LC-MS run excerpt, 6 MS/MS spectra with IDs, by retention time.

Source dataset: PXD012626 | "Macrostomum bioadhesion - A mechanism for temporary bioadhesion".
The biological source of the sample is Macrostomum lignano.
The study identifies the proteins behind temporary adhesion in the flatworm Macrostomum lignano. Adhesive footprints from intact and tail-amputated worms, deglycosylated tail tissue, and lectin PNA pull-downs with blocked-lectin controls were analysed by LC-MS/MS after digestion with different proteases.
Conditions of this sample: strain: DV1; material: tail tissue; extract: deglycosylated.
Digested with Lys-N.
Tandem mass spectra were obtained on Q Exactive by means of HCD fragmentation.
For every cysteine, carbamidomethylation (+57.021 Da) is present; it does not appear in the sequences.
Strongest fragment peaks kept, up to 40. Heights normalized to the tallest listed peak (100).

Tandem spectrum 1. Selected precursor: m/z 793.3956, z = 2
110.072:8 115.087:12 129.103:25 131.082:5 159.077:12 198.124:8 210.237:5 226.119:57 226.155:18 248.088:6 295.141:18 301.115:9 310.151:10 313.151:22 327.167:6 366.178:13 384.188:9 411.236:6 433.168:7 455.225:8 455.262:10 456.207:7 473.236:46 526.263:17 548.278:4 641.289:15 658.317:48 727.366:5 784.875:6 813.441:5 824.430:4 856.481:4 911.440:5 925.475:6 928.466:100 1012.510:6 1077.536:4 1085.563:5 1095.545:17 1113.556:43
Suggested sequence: KPAASPASNTSTPQSAA 0.90
Calculated monoisotopic mass: 1584.7744 Da
Bonds covered: 6 of 16
Neutral mass: 1584.777 Da
Order not shown by the fragments: K1-P2, A3-S5, P6-N9, P13-A17
Peaks accounted for: 473.24 y5 | 1113.56 b12 | 313.15 int. PQS | 295.14 int. PQS-H2O | 226.16 b2 | 1095.55 b12-H2O | 455.26 b5 | 384.19 int. PQSA | 455.23 y5-H2O | 456.21 y5-NH3 | 925.48 b10 | 1012.51 b11 | 327.17 int. TPQ | 784.88 precursor-NH3(2+) | 1085.56 a12 | 824.43 b9 | 548.28 b12-H2O(2+)

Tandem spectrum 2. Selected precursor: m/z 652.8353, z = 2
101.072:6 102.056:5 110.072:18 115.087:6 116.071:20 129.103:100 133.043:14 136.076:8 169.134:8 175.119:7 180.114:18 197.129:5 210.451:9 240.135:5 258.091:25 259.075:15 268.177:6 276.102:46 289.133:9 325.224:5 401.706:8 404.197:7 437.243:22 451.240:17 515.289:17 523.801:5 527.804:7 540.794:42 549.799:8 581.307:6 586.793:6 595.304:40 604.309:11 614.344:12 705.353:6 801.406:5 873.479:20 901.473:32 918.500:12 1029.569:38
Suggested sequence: KRYPCPVKCP 0.99
Calculated monoisotopic mass: 1303.6529 Da
Bonds covered: 5 of 9
Neutral mass: 1303.656 Da
Order not shown by the fragments: K1-C5
Peaks accounted for: 276.10 y2 | 595.30 b9(2+) | 1029.57 b8 | 901.47 b7 | 258.09 y2-H2O | 873.48 a7 | 116.07 y1 | 515.29 b8(2+) | 451.24 b7(2+) | 133.04 Imm-C(cam) | 136.08 Imm-Y | 401.71 b6(2+) | 404.20 y3 | 586.79 b9-NH3(2+) | 268.18 b2-NH3 | 705.35 b5 | 325.22 int. PVK

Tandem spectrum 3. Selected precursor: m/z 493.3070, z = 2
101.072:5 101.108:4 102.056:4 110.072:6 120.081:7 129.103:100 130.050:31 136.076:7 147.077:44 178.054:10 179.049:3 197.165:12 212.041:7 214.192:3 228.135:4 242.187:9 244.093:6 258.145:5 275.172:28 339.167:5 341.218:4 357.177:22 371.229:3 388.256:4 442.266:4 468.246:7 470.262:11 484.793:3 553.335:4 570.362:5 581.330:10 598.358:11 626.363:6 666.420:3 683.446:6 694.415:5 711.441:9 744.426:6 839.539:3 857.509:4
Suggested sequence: KIENLIKQ 0.99
Calculated monoisotopic mass: 984.5968 Da
Bonds covered: 6 of 7
Neutral mass: 984.599 Da
Order not shown by the fragments: N4-L5
Peaks accounted for: 147.08 y1 | 130.05 y1-NH3 | 275.17 y2 | 357.18 int. IEN | 470.26 int. IENL | 598.36 b5 | 581.33 b5-NH3 | 711.44 b6 | 242.19 b2 | 468.25 b4-NH3 | 683.45 a6 | 244.09 int. EN | 744.43 y6 | 101.07 Imm-Q | 258.15 y2-NH3 | 570.36 a5 | 339.17 int. IEN-H2O | 694.42 b6-NH3 | 388.26 y3 | 101.11 a1 | 341.22 int. NLI | 102.06 Imm-E | 228.14 int. NL | 857.51 y7 | 214.19 a2 | 371.23 b3 | 484.79 precursor-NH3(2+) | 839.54 b7

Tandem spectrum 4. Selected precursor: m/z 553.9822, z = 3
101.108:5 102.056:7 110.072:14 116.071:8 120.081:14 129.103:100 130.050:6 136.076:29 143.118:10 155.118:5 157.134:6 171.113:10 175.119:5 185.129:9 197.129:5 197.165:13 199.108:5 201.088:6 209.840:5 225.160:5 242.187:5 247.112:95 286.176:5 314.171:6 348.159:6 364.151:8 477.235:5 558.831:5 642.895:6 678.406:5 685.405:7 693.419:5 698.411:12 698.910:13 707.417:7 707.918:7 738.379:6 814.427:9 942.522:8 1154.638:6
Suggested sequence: KLAEYIKNRPVTPM 0.90
Calculated monoisotopic mass: 1658.9178 Da
Bonds covered: 6 of 13
Neutral mass: 1658.925 Da
Order not shown by the fragments: K1-L2, A3-I6, N8-R9, P10-V11, P13-M14
Peaks accounted for: 247.11 y2 | 136.08 Imm-Y | 698.91 b12-H2O(2+)+i | 698.41 b12-H2O(2+) | 171.11 int. TP-CO | 814.43 y7 | 185.13 int. LA | 942.52 y8 | 364.15 int. AEY | 102.06 Imm-E | 707.92 b12(2+)+i | 707.42 b12(2+) | 348.16 y3 | 201.09 int. AE | 314.17 int. LAE | 157.13 int. LA-CO | 242.19 b2 | 101.11 a1 | 199.11 int. TP | 197.13 int. PV | 477.24 int. LAEY | 225.16 b2-NH3 | 558.83 b9(2+)

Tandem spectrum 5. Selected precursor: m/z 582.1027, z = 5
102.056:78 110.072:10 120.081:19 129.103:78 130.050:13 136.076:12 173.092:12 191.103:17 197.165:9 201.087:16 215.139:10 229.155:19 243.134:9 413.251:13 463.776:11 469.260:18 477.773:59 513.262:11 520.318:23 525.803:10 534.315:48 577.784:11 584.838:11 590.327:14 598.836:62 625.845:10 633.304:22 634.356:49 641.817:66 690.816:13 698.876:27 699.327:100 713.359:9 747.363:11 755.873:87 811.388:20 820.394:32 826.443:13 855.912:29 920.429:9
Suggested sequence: KLEARVQELEAELDQEQRRHQETA 0.90
Calculated monoisotopic mass: 2905.4642 Da
Bonds covered: 11 of 23
Neutral mass: 2905.477 Da
Order not shown by the fragments: K1-Q7, Q17-E22, T23-A24
Peaks accounted for: 699.33 y11(2+) | 755.87 y12(2+) | 102.06 Imm-E | 641.82 y10(2+) | 598.84 b10(2+) | 477.77 b8(2+) | 634.36 b11(2+) | 534.32 b9(2+) | 820.39 y13(2+) | 855.91 y14(2+) | 698.88 b12(2+) | 633.30 y10-NH3(2+) | 811.39 y13-H2O(2+) | 469.26 b8-NH3(2+) | 191.10 y2 | 201.09 int. EA | 590.33 b10-NH3(2+) | 690.82 y11-NH3(2+) | 413.25 b7(2+) | 173.09 y2-H2O | 747.36 y12-NH3(2+) | 513.26 y8(2+) | 577.78 y9(2+) | 215.14 int. LE-CO | 525.80 b9-NH3(2+) | 625.85 b11-NH3(2+) | 110.07 Imm-H | 243.13 int. LE | 920.43 y15(2+)

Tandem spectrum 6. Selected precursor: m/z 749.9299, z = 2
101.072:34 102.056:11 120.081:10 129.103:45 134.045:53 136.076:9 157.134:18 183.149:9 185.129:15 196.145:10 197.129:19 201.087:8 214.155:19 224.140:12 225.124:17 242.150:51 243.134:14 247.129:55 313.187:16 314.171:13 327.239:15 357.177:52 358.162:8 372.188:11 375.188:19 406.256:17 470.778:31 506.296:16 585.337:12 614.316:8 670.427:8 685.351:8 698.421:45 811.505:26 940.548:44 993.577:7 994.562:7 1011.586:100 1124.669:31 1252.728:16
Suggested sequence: KVVSGNILEAIQLD 0.99
Calculated monoisotopic mass: 1497.8403 Da
Bonds covered: 9 of 13
Neutral mass: 1497.845 Da
Order not shown by the fragments: K1-V3, S4-N6
Peaks accounted for: 1011.59 b10 | 247.13 y2 | 134.05 y1 | 357.18 y3-H2O | 242.15 int. IQ | 698.42 b7 | 940.55 b9 | 101.07 Imm-Q | 1124.67 b11 | 470.78 b9(2+) | 811.51 b8 | 214.16 int. IQ-CO | 375.19 y3 | 157.13 int. AI-CO | 406.26 b8(2+) | 225.12 int. LE-H2O | 313.19 int. AIQ | 506.30 b10(2+) | 1252.73 b12 | 185.13 int. AI | 327.24 b3 | 243.13 int. LE | 314.17 int. LEA | 585.34 b6 | 372.19 int. SGNI | 102.06 Imm-E | 358.16 y3-NH3 | 670.43 a7 | 201.09 int. EA | 994.56 b10-NH3 | 993.58 b10-H2O